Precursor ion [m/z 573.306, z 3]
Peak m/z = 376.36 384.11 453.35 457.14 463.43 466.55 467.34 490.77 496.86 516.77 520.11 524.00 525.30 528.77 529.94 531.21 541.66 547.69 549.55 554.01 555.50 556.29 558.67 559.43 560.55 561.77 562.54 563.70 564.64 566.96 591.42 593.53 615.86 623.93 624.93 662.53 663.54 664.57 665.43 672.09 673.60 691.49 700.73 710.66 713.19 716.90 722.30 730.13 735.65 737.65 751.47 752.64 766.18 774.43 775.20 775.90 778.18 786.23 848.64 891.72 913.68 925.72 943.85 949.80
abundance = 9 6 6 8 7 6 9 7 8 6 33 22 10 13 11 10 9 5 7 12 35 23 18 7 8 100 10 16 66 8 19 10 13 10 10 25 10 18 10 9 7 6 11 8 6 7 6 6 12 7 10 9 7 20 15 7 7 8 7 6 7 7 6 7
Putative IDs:
#1 QELVDSLGTIAQSGTAK 99%
Modified residues: none
Intensity explained: 33%
Bond coverage: 7 of 16
Measured neutral mass: 1716.896 Da
Order taken from the database: Q1-V4, D5-S6, G8-I10, Q12-S13, T15-K17
Assigned peaks: 564.64 b11^2; 555.50 b11-H2O^2; 520.11 b10-H2O^2; 662.53 y7; 524.00 y11^2; 591.42 y6; 528.77 b10^2; 700.73 b14^2; 663.54 y7 iso1; 624.93 y13^2; 672.09 b13^2; 376.36 y4; 467.34 y10^2; 453.35 b4-NH3

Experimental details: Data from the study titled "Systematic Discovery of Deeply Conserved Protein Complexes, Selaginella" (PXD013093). Taxonomy: Selaginella moellendorffii. Sample conditions: run type: fraction series; material: green tissue; extract: native protein extract, size exclusion chromatography; fraction: SEC fraction 03. Digested with trypsin. Data were collected on Orbitrap Fusion Lumos. Fragment m/z values are accurate only to about 0.5.